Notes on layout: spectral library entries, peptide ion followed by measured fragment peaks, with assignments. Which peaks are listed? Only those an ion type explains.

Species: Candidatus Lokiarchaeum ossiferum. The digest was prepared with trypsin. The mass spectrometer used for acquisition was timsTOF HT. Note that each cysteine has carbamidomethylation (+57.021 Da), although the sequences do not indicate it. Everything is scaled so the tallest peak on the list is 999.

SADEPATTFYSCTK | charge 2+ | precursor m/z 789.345
375.149 72 a4
403.146 339 b4
413.167 50 int. ADEP
495.218 159 y4
500.203 74 b5
588.274 874 y10²⁺
658.286 254 y5
672.284 164 b7
755.321 49 b8-H2O
805.354 299 y6
1007.450 175 y8
1078.487 314 y9
1175.537 999 y10
Estimated probability: 0.99

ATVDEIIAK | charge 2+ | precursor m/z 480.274
218.147 109 y2
331.231 37 y3
444.322 55 y4
444.760 51 y8²⁺
457.230 46 int. VDEI
471.244 119 int. DEII
471.269 74 p-H2O²⁺
555.348 32 y5-H2O
573.366 36 y5
688.388 924 y6
787.456 999 y7
870.503 36 y8-H2O
888.506 212 y8
Estimated probability: 0.99

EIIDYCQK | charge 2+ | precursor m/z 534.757
243.131 46 b2
275.170 39 y2
289.093 40 int. CQ
435.201 133 y3
439.129 69 int. DYC
471.240 31 b4
581.246 50 y4-NH3
598.267 169 y4
696.265 37 y5-NH3
713.293 999 y5
808.365 67 y6-H2O
826.377 821 y6
Estimated probability: 0.99